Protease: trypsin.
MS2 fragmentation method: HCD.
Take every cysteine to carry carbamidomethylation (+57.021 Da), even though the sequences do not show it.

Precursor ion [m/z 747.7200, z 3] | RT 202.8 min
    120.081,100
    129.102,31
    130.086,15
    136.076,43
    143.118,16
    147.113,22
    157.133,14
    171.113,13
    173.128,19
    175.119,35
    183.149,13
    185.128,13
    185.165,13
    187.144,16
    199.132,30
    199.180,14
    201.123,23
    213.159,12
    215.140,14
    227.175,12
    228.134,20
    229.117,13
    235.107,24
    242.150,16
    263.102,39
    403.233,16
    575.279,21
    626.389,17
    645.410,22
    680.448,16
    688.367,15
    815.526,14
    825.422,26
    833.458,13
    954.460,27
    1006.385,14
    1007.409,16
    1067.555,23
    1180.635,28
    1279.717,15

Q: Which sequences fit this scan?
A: FDVNTSAVQVLIEHIGN(deam)LDR 99%

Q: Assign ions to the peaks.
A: immonium F = 120.081, internal AV-CO = 143.118, internal AV = 171.113, y1 = 175.119, internal VL-CO = 185.165, internal LI-CO = 199.180, internal N(deam)L-CO = 201.123, internal VL = 213.159, internal LI = 227.175, internal VQ = 228.134, internal N(deam)L = 229.117, a2 = 235.107, b2 = 263.102, y3 = 403.233, y5 = 575.279, y6 = 688.367, y7 = 825.422, y8 = 954.460, y9 = 1067.555, y10 = 1180.635, y11 = 1279.717